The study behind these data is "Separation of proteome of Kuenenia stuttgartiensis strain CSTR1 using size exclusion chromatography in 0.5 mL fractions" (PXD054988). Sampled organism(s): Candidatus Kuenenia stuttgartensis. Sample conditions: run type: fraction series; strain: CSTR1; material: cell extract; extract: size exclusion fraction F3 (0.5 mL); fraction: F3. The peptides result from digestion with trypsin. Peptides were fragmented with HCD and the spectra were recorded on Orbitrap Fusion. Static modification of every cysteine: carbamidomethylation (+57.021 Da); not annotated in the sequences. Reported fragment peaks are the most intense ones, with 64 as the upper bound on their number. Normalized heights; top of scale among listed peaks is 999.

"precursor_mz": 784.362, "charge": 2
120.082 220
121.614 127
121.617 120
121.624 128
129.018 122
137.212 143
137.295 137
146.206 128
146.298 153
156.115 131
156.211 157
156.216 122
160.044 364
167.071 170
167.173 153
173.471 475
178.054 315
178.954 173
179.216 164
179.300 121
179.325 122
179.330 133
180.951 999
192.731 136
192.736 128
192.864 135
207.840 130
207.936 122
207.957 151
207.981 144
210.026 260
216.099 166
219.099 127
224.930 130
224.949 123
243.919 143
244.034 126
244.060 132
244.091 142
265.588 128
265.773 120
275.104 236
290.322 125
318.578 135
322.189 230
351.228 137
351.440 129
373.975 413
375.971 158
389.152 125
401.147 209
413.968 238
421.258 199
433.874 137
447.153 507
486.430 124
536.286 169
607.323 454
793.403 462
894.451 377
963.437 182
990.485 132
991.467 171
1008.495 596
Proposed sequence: [-17.0265]-QYGDLNTWADVFR (99%)
Modified residues: cyclisation to pyroglutamate on the N-terminus; Calculated monoisotopic mass: 1566.7103 Da; Explained intensity: 29%; Backbone bonds with an ion: 9 of 12; Neutral mass: 1566.709 Da
Annotation: imm(F) (120.082); b2 (275.104); y2 (322.189); y3 (421.258); b4 (447.153); y4 (536.286); y5 (607.323); y6 (793.403); y7 (894.451); y8-H2O (990.485); y8-NH3 (991.467); y8 (1008.495)